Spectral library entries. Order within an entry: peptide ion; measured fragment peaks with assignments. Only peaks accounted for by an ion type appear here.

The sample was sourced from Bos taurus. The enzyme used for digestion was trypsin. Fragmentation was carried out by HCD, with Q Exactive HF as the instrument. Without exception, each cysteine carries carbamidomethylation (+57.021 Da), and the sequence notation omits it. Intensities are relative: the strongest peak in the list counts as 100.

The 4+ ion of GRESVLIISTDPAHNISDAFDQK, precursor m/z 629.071
147.113=22 <y1>
257.160=14 <y2-18>
258.144=24 <y2-17>
275.171=30 <y2>
390.197=10 <y3>
529.271=24 <b5>
608.305=13 <y5>
642.358=100 <b6>
671.822=14 <y12^2>
723.323=8 <y6>
727.441=21 <a7>
755.441=96 <b7>
810.367=19 <y7>
823.373=17 <y15^2>
868.519=7 <b8>
1037.493=10 <y9>
1174.560=8 <y10>
Reliability: 0.99

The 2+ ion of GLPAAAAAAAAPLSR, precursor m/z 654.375
143.118=100 <a2>
171.113=26 <b2>
175.119=15 <y1>
311.171=12 <PAAA internal>
614.352=14 <y6>
685.395=17 <y7>
756.433=15 <y8>
827.484=19 <y9>
898.508=13 <y10>
Reliability: 0.99

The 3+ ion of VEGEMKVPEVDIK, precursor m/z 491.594
147.113=68 <y1>
201.123=100 <a2>
229.119=34 <b2>
260.196=83 <y2>
375.226=12 <y3>
474.291=16 <y4>
656.308=13 <b6-18>
700.390=90 <y6>
799.451=24 <y7>
Reliability: 0.99

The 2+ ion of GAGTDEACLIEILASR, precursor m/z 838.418
333.188=74 <y3>
384.150=32 <b5-18>
446.274=57 <y4>
559.354=40 <y5>
688.400=84 <y6>
801.482=94 <y7>
914.565=74 <y8>
1074.596=100 <y9>
1099.485=35 <b11-18>
1145.633=71 <y10>
1274.660=42 <y11>
1389.696=49 <y12>
Reliability: 0.99